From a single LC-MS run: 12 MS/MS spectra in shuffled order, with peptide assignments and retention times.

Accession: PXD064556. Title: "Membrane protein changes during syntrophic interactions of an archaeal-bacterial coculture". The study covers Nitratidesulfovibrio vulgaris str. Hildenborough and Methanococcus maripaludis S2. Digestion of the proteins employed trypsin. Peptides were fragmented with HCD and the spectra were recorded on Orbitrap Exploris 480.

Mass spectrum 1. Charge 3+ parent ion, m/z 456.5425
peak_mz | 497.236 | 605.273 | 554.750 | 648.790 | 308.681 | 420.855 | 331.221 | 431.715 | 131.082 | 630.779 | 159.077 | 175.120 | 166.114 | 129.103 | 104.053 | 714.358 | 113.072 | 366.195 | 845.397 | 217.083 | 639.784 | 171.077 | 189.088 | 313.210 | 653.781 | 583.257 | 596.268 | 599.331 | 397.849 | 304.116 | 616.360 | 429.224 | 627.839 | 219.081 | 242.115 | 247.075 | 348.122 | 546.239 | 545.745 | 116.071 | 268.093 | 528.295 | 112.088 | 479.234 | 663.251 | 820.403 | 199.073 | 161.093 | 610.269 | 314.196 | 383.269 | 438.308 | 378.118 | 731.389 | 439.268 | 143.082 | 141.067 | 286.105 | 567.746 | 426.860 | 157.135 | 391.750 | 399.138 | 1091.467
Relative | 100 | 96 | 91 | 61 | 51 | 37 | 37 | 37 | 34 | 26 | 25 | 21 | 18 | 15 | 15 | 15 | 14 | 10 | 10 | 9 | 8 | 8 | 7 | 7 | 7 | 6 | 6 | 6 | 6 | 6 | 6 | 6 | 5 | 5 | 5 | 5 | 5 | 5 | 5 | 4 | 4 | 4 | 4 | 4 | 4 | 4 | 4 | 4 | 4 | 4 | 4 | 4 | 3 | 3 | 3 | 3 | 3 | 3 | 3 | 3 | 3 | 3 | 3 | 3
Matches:
#1 ASTDMMDAVDRR, 99%
Interpreted peaks: 175.120 (y1) | 331.221 (y2) | 166.114 (y2++) | 616.360 (y5) | 308.681 (y5++) | 731.389 (y6) | 366.195 (y6++) | 431.715 (y7++) | 497.236 (y8++) | 554.750 (y9++) | 605.273 (y10++) | 648.790 (y11++) | 159.077 (b2) | 313.210 (y2-H2O) | 314.196 (y2-NH3) | 429.224 (y3-NH3) | 528.295 (y4-NH3) | 599.331 (y5-NH3) | 714.358 (y6-NH3) | 845.397 (y7-NH3) | 1091.467 (y9-NH3) | 545.745 (y9-H2O++) | 546.239 (y9-NH3++) | 596.268 (y10-H2O++) | 639.784 (y11-H2O++) | 141.067 (b2-H2O) | 242.115 (b3-H2O) | 131.082 (a2) | 161.093 (internal-ST-CO) | 171.077 (internal-ST-H2O) | 189.088 (internal-ST) | 199.073 (internal-TD-H2O) | 217.083 (internal-TD) | 219.081 (internal-DM-CO) | 247.075 (internal-DM) | 286.105 (internal-STD-H2O) | 304.116 (internal-STD) | 348.122 (internal-TDM) | 378.118 (internal-DMM) | 104.053 (immonium M) | 112.088 (immonium R-NH3)
Retention time: 17.6 min

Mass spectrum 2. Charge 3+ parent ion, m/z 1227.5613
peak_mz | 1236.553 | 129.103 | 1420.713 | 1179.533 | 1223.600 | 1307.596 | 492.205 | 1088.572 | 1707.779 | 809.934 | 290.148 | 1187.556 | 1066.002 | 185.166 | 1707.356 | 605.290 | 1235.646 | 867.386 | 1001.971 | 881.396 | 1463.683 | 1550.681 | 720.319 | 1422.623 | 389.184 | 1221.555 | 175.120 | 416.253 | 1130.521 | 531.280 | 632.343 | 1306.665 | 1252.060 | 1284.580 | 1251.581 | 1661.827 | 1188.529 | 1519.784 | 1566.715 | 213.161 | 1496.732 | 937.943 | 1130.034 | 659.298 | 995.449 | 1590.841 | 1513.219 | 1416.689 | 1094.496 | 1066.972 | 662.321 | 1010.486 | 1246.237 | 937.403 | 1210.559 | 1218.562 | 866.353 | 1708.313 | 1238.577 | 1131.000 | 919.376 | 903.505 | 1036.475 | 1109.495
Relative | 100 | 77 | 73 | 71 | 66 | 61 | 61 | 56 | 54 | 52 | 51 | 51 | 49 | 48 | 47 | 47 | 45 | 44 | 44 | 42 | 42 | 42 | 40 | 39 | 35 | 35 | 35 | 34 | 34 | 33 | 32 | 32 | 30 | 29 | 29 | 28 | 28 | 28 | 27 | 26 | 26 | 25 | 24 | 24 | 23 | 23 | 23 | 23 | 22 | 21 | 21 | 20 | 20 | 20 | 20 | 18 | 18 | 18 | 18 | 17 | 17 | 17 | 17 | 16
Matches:
#1 STKVDMTSGMAHAVTEDLQQGADAGPSQFDISDDR, 99%
Interpreted peaks: 175.120 (y1) | 290.148 (y2) | 492.205 (y4) | 605.290 (y5) | 720.319 (y6) | 867.386 (y7) | 995.449 (y8) | 1179.533 (y10) | 1236.553 (y11) | 1307.596 (y12) | 1422.623 (y13) | 1550.681 (y15) | 416.253 (b4) | 531.280 (b5) | 662.321 (b6) | 1109.495 (b11) | 659.298 (b13++) | 881.396 (b17++) | 937.943 (b18++) | 1001.971 (b19++) | 1066.002 (b20++) | 1094.496 (b21++) | 1130.034 (b22++) | 1187.556 (b23++) | 1251.581 (b25++) | 1221.555 (prec-H2O+++)
Retention time: 33.2 min

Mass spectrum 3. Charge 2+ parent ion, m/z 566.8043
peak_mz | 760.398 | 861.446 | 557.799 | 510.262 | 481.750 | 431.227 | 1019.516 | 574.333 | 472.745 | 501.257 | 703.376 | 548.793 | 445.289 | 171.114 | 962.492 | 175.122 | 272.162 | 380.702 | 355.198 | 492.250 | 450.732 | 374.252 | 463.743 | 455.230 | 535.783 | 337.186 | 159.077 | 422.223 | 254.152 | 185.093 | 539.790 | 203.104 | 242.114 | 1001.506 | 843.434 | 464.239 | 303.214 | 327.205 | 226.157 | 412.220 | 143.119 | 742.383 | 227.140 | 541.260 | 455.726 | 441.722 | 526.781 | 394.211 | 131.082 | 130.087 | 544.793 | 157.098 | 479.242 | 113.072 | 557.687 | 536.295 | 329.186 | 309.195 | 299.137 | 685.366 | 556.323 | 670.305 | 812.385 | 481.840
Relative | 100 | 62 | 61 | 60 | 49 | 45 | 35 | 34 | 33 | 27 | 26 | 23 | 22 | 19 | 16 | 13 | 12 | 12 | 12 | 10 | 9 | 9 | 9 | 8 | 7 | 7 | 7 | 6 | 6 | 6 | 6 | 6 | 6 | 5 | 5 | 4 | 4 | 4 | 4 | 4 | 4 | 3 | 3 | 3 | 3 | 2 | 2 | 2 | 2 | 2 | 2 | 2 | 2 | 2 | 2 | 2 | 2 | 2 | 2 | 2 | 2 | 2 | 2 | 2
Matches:
#1 LGTTGEEAAKR, 99%
Interpreted peaks: 175.122 (y1) | 303.214 (y2) | 374.252 (y3) | 445.289 (y4) | 574.333 (y5) | 703.376 (y6) | 760.398 (y7) | 380.702 (y7++) | 861.446 (y8) | 431.227 (y8++) | 962.492 (y9) | 481.750 (y9++) | 1019.516 (y10) | 510.262 (y10++) | 171.114 (b2) | 272.162 (b3) | 556.323 (y5-H2O) | 685.366 (y6-H2O) | 742.383 (y7-H2O) | 843.434 (y8-H2O) | 422.223 (y8-H2O++) | 472.745 (y9-H2O++) | 1001.506 (y10-H2O) | 501.257 (y10-H2O++) | 254.152 (b3-H2O) | 355.198 (b4-H2O) | 412.220 (b5-H2O) | 541.260 (b6-H2O) | 670.305 (b7-H2O) | 812.385 (b9-H2O) | 143.119 (a2) | 557.799 (prec-H2O++) | 131.082 (internal-GT-CO) | 159.077 (internal-GT) | 185.093 (internal-TT-H2O) | 203.104 (internal-TT)
Retention time: 7.3 min

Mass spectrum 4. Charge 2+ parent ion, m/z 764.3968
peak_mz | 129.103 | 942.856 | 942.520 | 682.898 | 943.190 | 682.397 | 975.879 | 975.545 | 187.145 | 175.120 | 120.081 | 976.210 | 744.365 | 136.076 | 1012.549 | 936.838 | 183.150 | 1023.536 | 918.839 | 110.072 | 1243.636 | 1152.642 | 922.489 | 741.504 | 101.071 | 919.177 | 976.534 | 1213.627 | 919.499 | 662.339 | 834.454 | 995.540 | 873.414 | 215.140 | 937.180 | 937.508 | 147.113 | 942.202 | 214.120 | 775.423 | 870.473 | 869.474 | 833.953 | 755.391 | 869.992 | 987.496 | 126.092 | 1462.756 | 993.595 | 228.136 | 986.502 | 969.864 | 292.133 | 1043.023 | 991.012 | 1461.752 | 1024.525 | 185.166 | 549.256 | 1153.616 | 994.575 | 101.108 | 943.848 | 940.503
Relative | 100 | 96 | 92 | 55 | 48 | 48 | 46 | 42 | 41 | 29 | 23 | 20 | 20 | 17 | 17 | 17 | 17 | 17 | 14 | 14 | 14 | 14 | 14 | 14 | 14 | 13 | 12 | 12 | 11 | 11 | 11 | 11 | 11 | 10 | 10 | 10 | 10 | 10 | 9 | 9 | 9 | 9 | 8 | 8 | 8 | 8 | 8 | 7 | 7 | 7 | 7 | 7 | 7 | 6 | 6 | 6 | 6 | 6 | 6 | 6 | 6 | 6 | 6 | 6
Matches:
#1 VGGAGYTFILDETGK, 99%
Interpreted peaks: 147.113 (y1) | 549.256 (y5) | 662.339 (y6) | 775.423 (y7) | 922.489 (y8) | 1023.536 (y9) | 1243.636 (y11) | 214.120 (b3) | 129.103 (a2) | 755.391 (prec-H2O++) | 292.133 (internal-AGY) | 101.108 (immonium K) | 120.081 (immonium F) | 136.076 (immonium Y)
Retention time: 32.8 min

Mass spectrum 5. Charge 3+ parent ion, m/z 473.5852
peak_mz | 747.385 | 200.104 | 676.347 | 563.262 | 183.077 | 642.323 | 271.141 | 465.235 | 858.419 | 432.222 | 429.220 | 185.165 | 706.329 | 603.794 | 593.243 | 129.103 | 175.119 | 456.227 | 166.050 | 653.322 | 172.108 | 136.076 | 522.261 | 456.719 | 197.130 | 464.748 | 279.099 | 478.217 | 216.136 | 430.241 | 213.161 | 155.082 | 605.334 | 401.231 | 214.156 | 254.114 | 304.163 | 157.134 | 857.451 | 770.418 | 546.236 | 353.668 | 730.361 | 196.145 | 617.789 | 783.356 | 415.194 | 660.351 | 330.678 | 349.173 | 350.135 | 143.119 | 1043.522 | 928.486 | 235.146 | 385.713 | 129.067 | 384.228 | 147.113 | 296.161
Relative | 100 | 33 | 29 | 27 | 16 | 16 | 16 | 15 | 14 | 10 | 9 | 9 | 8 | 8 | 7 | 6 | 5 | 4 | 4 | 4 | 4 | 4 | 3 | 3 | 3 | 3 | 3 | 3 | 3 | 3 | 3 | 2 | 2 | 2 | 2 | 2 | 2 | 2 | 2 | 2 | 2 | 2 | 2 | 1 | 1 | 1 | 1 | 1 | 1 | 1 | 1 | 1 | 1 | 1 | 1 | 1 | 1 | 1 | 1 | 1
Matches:
#1 IVYDASKPDGTPR, 99%
Interpreted peaks: 175.119 (y1) | 430.241 (y4) | 642.323 (y6) | 770.418 (y7) | 385.713 (y7++) | 857.451 (y8) | 928.486 (y9) | 464.748 (y9++) | 1043.522 (y10) | 522.261 (y10++) | 603.794 (y11++) | 653.322 (y12++) | 213.161 (b2) | 185.165 (a2) | 136.076 (immonium Y)
Another precursor seems to contribute: AQALMQER/2 at m/z 473.74, with 200.104 (b2) | 271.141 (b3) | 304.163 (y2) | 384.228 (b4) | 432.222 (y3) | 563.262 (y4) | 676.347 (y5) | 747.385 (y6)
Retention time: 11.9 min

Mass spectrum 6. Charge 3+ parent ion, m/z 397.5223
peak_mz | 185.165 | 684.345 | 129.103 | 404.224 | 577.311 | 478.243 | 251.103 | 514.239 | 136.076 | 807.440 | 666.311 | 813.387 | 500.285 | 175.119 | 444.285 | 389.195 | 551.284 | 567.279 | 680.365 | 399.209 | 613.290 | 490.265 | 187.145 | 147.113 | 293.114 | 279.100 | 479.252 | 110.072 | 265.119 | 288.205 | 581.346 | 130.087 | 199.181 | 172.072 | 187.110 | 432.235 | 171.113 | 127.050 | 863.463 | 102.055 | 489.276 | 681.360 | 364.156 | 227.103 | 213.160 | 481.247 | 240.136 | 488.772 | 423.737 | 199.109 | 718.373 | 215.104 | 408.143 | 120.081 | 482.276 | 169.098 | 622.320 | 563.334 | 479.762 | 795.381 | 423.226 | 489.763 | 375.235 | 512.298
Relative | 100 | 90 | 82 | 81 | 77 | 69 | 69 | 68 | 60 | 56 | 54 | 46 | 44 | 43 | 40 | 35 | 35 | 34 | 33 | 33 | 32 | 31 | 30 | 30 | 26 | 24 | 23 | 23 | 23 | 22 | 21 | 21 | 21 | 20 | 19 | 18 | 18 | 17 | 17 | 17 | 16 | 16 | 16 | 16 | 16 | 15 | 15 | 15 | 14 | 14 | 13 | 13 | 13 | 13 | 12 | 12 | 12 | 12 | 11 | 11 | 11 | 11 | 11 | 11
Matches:
#1 VDYEAVDSHR, 99%
Interpreted peaks: 175.119 (y1) | 399.209 (y3) | 514.239 (y4) | 684.345 (y6) | 813.387 (y7) | 215.104 (b2) | 795.381 (y7-H2O) | 187.110 (a2) | 408.143 (internal-DYE) | 102.055 (immonium E) | 110.072 (immonium H) | 136.076 (immonium Y)
Retention time: 12.0 min

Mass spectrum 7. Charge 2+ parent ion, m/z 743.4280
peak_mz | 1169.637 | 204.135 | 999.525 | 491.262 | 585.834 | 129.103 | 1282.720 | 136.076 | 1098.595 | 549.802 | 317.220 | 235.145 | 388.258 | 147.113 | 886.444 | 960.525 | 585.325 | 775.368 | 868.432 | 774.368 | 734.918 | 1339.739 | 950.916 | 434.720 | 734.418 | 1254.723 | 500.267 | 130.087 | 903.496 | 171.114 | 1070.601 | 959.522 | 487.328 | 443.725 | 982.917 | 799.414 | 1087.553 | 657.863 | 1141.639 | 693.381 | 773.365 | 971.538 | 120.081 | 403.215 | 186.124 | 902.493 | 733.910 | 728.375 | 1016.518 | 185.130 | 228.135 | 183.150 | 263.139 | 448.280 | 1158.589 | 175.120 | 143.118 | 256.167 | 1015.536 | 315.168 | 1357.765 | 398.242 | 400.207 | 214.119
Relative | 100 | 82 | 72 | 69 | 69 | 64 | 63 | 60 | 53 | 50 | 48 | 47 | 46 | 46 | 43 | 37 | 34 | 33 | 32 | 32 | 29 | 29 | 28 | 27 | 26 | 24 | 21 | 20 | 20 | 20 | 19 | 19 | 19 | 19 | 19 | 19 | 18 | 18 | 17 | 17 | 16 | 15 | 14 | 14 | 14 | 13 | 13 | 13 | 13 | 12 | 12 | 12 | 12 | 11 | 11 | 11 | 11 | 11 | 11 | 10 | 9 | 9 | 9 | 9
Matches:
#1 RAGTENVASIVALGK, 99%
Interpreted peaks: 147.113 (y1) | 204.135 (y2) | 317.220 (y3) | 388.258 (y4) | 487.328 (y5) | 728.375 (b7) | 799.414 (b8) | 400.207 (b8++) | 886.444 (b9) | 443.725 (b9++) | 999.525 (b10) | 500.267 (b10++) | 1098.595 (b11) | 549.802 (b11++) | 1169.637 (b12) | 585.325 (b12++) | 1282.720 (b13) | 1339.739 (b14) | 129.103 (y1-H2O) | 130.087 (y1-NH3) | 186.124 (y2-H2O) | 868.432 (b9-H2O) | 434.720 (b9-H2O++) | 491.262 (b10-H2O++) | 971.538 (a10) | 1070.601 (a11) | 1141.639 (a12) | 1254.723 (a13) | 734.418 (prec-H2O++) | 734.918 (prec-NH3++) | 143.118 (internal-VA-CO) | 171.114 (internal-VA) | 185.130 (internal-AL) | 214.119 (internal-NV)
Retention time: 24.5 min

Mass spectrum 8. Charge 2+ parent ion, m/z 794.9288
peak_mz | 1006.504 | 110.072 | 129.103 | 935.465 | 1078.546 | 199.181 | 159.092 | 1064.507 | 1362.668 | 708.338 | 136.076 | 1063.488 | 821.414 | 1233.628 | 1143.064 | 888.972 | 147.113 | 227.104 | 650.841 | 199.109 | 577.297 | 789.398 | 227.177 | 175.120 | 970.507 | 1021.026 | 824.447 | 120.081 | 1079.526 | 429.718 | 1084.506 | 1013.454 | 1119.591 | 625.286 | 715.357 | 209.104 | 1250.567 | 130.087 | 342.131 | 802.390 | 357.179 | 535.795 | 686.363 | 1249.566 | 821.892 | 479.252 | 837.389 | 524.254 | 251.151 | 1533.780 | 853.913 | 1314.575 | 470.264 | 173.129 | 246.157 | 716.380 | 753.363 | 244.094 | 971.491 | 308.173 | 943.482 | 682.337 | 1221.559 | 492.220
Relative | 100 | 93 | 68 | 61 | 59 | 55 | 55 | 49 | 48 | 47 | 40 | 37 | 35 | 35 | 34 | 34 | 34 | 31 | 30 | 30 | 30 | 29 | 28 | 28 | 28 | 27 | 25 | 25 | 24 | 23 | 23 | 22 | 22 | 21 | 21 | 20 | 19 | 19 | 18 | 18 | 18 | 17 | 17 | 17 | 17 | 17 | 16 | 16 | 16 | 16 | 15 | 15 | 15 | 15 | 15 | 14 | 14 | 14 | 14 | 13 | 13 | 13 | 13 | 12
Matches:
#1 LIENLANLMSSEVR, 99%
Interpreted peaks: 175.120 (y1) | 577.297 (y5) | 708.338 (y6) | 821.414 (y7) | 935.465 (y8) | 1006.504 (y9) | 1119.591 (y10) | 1233.628 (y11) | 1362.668 (y12) | 227.177 (b2) | 470.264 (b4) | 199.181 (a2) | 357.179 (internal-IEN)
Another precursor seems to contribute: YDGRPFTPEWIVAHLTAGDSGTSHMQTAK/4 at m/z 794.14, with 147.113 (y1) | 492.220 (b4) | 715.357 (y6) | 802.390 (y7) | 837.389 (b7) | 1063.488 (b9) | 1249.566 (b10)
Retention time: 38.2 min

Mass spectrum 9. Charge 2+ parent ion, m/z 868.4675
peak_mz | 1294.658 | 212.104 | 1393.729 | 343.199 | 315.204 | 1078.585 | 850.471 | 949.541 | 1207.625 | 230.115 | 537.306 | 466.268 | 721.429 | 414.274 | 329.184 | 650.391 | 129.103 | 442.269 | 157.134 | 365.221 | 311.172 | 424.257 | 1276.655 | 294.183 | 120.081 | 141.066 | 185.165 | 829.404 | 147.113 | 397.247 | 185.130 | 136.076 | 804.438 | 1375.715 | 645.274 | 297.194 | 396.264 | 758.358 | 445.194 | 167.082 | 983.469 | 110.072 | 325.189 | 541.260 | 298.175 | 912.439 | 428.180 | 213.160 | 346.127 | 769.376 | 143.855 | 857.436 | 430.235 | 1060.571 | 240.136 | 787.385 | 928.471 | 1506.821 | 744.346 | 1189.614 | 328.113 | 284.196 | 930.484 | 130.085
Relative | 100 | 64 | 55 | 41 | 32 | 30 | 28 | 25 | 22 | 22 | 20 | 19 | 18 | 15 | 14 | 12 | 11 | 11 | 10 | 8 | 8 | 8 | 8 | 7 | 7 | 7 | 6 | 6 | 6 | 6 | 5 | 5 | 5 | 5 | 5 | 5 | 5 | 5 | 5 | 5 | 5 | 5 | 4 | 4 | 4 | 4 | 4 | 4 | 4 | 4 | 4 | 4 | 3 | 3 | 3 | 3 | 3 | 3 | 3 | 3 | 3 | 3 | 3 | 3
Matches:
#1 GTAIVSEEVEALATAFK, 99%
Interpreted peaks: 147.113 (y1) | 294.183 (y2) | 365.221 (y3) | 466.268 (y4) | 537.306 (y5) | 650.391 (y6) | 721.429 (y7) | 850.471 (y8) | 949.541 (y9) | 1078.585 (y10) | 1207.625 (y11) | 1294.658 (y12) | 1393.729 (y13) | 1506.821 (y14) | 230.115 (b3) | 343.199 (b4) | 442.269 (b5) | 787.385 (b8) | 129.103 (y1-H2O) | 130.085 (y1-NH3) | 1060.571 (y10-H2O) | 1189.614 (y11-H2O) | 1276.655 (y12-H2O) | 1375.715 (y13-H2O) | 141.066 (b2-H2O) | 212.104 (b3-H2O) | 325.189 (b4-H2O) | 424.257 (b5-H2O) | 769.376 (b8-H2O) | 315.204 (a4) | 414.274 (a5) | 157.134 (internal-AI-CO) | 185.130 (internal-AI) | 185.165 (internal-IV-CO) | 213.160 (internal-IV) | 284.196 (internal-AIV) | 328.113 (internal-SEE-H2O) | 346.127 (internal-SEE) | 445.194 (internal-VSEE) | 120.081 (immonium F)
Retention time: 47.7 min

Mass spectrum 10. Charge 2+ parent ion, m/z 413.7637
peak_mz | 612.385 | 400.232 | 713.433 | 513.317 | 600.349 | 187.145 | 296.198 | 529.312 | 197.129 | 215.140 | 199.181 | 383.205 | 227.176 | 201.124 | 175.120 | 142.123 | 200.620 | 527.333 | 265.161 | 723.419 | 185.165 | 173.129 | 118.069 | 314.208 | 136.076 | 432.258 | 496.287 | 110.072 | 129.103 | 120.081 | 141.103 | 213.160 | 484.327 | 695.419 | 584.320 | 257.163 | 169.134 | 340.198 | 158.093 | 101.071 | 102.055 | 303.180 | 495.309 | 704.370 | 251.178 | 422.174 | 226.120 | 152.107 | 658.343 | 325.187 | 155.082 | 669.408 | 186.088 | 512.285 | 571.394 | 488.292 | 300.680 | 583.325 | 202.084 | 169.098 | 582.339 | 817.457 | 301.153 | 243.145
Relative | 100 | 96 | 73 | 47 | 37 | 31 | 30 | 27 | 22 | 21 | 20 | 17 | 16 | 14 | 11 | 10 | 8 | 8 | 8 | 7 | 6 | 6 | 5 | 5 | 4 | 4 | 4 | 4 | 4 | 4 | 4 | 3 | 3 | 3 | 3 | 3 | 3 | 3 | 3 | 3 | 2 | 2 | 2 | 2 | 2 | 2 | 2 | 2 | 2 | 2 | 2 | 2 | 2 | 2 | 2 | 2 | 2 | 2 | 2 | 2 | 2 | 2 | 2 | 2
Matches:
#1 ITVLPGAR, 99%
Interpreted peaks: 175.120 (y1) | 303.180 (y3) | 400.232 (y4) | 200.620 (y4++) | 513.317 (y5) | 257.163 (y5++) | 612.385 (y6) | 713.433 (y7) | 215.140 (b2) | 314.208 (b3) | 158.093 (y1-NH3) | 383.205 (y4-NH3) | 496.287 (y5-NH3) | 695.419 (y7-H2O) | 197.129 (b2-H2O) | 296.198 (b3-H2O) | 187.145 (a2) | 155.082 (internal-PG) | 173.129 (internal-TV-CO) | 185.165 (internal-VL-CO) | 201.124 (internal-TV) | 213.160 (internal-VL) | 226.120 (internal-PGA)
Retention time: 18.5 min

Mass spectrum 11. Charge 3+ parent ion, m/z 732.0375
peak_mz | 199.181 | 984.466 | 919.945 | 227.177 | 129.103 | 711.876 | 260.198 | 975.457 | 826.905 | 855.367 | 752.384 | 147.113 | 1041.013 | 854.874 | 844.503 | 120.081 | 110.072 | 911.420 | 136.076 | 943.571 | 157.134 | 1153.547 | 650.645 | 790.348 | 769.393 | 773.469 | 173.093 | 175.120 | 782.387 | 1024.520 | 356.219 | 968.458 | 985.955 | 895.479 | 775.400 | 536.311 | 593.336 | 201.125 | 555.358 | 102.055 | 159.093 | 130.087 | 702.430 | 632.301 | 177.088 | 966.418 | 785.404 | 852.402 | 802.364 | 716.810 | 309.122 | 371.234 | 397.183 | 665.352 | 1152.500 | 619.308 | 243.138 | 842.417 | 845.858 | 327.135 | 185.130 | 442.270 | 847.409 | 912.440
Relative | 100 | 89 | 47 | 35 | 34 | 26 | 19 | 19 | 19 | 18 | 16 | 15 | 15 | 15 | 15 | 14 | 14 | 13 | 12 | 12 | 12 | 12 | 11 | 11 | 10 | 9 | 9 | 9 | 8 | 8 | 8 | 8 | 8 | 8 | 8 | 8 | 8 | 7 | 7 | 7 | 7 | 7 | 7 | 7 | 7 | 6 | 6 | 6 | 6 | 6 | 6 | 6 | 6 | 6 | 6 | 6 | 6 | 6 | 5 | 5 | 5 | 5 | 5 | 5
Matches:
#1 LIEWDDYRTHISEFELK, 99%
Interpreted peaks: 147.113 (y1) | 260.198 (y2) | 536.311 (y4) | 665.352 (y5) | 752.384 (y6) | 711.876 (y11++) | 769.393 (y12++) | 826.905 (y13++) | 919.945 (y14++) | 984.466 (y15++) | 1041.013 (y16++) | 227.177 (b2) | 356.219 (b3) | 129.103 (y1-H2O) | 130.087 (y1-NH3) | 371.234 (y3-H2O) | 911.420 (y14-NH3++) | 975.457 (y15-H2O++) | 199.181 (a2) | 201.125 (internal-IS) | 102.055 (immonium E) | 110.072 (immonium H) | 120.081 (immonium F) | 136.076 (immonium Y) | 159.093 (immonium W)
Retention time: 33.7 min

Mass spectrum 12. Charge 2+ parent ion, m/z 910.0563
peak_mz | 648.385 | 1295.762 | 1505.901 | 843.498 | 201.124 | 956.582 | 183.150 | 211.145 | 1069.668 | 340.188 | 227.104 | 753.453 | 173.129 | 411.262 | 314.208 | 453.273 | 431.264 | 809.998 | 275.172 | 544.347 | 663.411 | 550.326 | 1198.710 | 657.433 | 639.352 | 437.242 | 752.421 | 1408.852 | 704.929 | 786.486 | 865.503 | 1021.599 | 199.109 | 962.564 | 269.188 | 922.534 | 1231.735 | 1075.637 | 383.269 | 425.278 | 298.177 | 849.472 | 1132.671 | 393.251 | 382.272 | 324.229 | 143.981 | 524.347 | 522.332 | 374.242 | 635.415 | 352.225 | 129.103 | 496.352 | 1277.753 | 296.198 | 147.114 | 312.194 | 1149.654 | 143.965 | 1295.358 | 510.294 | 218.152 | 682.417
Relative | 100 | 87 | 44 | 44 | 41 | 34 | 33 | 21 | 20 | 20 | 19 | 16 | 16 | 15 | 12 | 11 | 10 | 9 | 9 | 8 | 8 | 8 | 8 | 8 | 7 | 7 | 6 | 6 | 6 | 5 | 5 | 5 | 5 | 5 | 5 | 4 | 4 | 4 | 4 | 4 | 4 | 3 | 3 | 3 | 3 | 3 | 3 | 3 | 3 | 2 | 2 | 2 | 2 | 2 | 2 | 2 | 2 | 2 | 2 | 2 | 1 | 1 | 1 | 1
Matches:
#1 SLIPLPEILGEILGVGAK, 99%
Interpreted peaks: 147.114 (y1) | 218.152 (y2) | 275.172 (y3) | 374.242 (y4) | 431.264 (y5) | 544.347 (y6) | 657.433 (y7) | 843.498 (y9) | 956.582 (y10) | 1069.668 (y11) | 1198.710 (y12) | 1295.762 (y13) | 648.385 (y13++) | 1408.852 (y14) | 704.929 (y14++) | 1505.901 (y15) | 753.453 (y15++) | 809.998 (y16++) | 201.124 (b2) | 314.208 (b3) | 411.262 (b4) | 524.347 (b5) | 129.103 (y1-H2O) | 1277.753 (y13-H2O) | 296.198 (b3-H2O) | 393.251 (b4-H2O) | 173.129 (a2) | 383.269 (a4) | 496.352 (a5) | 183.150 (internal-IP-CO) | 199.109 (internal-PE-CO) | 211.145 (internal-IP) | 227.104 (internal-PE) | 324.229 (internal-LIP) | 340.188 (internal-LPE) | 437.242 (internal-PLPE) | 453.273 (internal-LPEI) | 510.294 (internal-PEILG) | 550.326 (internal-PLPEI) | 663.411 (internal-PLPEIL)
Retention time: 56.7 min